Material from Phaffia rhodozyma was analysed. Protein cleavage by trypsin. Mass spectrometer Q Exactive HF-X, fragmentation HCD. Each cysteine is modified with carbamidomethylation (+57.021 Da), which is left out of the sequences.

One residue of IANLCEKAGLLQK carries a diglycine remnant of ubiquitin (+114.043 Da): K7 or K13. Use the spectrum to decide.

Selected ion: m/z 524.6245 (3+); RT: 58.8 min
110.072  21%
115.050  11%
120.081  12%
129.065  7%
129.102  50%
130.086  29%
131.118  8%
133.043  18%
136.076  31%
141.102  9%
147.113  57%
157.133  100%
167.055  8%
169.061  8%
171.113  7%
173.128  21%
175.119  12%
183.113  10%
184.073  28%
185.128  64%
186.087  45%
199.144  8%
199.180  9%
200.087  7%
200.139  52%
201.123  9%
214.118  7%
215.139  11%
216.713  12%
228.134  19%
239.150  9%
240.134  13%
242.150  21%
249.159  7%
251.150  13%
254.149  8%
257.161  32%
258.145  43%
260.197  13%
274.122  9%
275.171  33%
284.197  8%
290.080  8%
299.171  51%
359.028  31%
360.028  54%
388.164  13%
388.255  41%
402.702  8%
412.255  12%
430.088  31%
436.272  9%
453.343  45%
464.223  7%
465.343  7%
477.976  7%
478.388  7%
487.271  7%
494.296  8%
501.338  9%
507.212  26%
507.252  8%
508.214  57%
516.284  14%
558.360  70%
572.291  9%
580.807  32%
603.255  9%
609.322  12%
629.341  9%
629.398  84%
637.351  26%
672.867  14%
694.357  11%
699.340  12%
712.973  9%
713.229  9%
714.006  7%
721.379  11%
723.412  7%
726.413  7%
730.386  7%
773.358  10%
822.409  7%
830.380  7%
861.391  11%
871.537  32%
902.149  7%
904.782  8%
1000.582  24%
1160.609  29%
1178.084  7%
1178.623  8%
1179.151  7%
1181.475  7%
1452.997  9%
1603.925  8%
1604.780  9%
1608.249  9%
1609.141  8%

The fragment evidence, y1 at 147.113, y5 at 558.360 and y6 at 629.398, agrees with K7 but not with K13. Site: K7. Peptide: IANLCEK(gg)AGLLQK.

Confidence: firm
Peaks accounted for:
129.065	int AG
129.102	y1-H2O
130.086	y1-NH3
133.043	immonium C(cam)
147.113	y1
157.133	a2
171.113	int GL
185.128	b2
186.087	int AN
200.139	int NL-CO
228.134	int NL
242.150	int LQ
257.161	y2-H2O
258.145	y2-NH3
274.122	int LC
275.171	y2
284.197	int GLL
290.080	int CE
299.171	b3
388.164	int NLC
388.255	y3
412.255	b4
436.272	y7^2+
501.338	y4
558.360	y5
572.291	b5
580.807	y9^2+
603.255	int CEK(gg)A
629.398	y6
637.351	y10^2+
721.379	y12-NH3^2+
871.537	y7
1000.582	y8
1160.609	y9